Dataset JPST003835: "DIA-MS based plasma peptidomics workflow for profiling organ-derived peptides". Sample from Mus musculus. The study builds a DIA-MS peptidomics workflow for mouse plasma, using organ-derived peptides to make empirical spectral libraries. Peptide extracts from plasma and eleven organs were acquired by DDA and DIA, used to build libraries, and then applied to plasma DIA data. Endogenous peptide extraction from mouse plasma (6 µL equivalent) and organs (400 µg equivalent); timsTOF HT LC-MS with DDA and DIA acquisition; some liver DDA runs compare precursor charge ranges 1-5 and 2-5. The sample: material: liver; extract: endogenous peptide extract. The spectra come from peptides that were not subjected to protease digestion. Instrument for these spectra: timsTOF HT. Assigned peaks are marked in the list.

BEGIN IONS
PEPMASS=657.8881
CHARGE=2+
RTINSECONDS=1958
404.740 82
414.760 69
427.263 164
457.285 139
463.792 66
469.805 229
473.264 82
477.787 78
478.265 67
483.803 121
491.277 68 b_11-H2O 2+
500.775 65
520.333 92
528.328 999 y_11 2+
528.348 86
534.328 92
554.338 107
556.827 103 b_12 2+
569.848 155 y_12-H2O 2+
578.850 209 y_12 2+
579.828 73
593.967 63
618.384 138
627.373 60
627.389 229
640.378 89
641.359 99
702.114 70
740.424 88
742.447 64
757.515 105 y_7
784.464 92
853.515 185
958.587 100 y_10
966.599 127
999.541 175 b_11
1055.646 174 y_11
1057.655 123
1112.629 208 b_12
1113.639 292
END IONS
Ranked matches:
1) GTTPGGSITKVLIA	90%
Formula: C58H103N15O19 | Theoretical neutral mass: 1313.7555 Da | Mass error: +4.7 ppm | Bond coverage: 6 of 13 | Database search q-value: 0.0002 | Residues whose order the peaks leave open: G1-T2, G5-S7, I8-V11, I13-A14